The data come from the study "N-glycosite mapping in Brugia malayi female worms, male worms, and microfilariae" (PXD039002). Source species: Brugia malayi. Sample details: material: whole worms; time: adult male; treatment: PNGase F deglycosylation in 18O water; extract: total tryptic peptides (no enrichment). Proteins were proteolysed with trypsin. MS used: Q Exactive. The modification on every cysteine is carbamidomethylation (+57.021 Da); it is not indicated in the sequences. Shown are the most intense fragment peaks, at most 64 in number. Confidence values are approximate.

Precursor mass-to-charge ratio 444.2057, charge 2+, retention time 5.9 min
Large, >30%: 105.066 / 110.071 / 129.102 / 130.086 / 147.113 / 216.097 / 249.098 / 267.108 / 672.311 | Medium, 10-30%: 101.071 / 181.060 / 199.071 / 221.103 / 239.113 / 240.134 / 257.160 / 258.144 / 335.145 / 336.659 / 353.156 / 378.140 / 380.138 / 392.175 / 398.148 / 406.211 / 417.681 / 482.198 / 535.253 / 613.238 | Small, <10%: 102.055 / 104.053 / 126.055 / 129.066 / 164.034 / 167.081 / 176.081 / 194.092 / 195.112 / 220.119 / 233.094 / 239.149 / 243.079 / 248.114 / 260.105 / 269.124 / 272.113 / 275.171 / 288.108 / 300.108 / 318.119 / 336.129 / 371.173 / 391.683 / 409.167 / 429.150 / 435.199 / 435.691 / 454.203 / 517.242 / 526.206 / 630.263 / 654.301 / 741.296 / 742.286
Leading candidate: SQHEMQK, probability 99%
Mods: none; Chemical formula: C35H58N12O13S; Calculated mass: 886.3967 Da; Cleavages seen: 5 of 6; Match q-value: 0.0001; Observed mass: 886.397 Da; Order taken from the database: S1-Q2
Interpreted peaks:
Imm-Q: 101.071
Imm-E: 102.055
Imm-M: 104.053
Imm-H: 110.071
y1-H2O: 129.102
y1-NH3: 130.086
y1: 147.113
b2-NH3: 199.071
b2: 216.097
int(HE-CO): 239.113
int(HE-H2O): 249.098
y2-H2O: 257.160
y2-NH3: 258.144
int(MQ): 260.105
int(HE): 267.108
y2: 275.171
b3-H2O: 335.145
b3-NH3: 336.129
y5(2+): 336.659
b3: 353.156
int(HEM-H2O): 380.138
y6-H2O(2+): 391.683
y6-NH3(2+): 392.175
int(HEM): 398.148
y3: 406.211
prec-H2O(2+): 435.199
prec-NH3(2+): 435.691
a4: 454.203
b4: 482.198
y4-H2O: 517.242
int(QHEM): 526.206
y4: 535.253
b5: 613.238
y5-H2O: 654.301
y5: 672.311
b6: 741.296